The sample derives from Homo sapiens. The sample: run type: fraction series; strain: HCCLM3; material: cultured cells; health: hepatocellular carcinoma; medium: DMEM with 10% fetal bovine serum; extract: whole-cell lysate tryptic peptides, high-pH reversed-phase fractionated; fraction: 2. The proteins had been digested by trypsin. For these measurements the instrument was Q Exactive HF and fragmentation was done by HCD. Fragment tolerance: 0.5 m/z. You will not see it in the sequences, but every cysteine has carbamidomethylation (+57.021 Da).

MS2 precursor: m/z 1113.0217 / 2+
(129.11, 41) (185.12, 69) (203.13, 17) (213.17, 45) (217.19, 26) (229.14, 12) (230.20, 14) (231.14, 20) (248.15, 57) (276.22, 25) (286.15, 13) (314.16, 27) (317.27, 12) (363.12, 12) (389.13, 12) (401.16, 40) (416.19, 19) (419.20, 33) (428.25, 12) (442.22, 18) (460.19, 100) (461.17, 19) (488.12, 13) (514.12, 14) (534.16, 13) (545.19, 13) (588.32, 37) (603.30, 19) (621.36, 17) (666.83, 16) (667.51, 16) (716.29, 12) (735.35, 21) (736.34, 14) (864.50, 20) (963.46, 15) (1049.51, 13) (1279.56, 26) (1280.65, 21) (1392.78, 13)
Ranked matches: {"VISDSESDIGGSDVEFKPDTK": 0.99}
Error: -4.2 ppm | Matched intensity: 59% | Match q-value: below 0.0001 | Taxon: Homo sapiens
Identified fragments: 248.15 y2, 363.12 y3, 460.19 y4, 588.32 y5, 735.35 y6, 864.50 y7, 963.46 y8, 1279.56 y12, 1392.78 y13, 213.17 b2, 129.11 y1-H2O, 230.20 y2-H2O, 231.14 y2-NH3, 442.22 y4-H2O, 185.12 a2, 603.30 a6, 461.17 y4 isotope, 1280.65 y12 isotope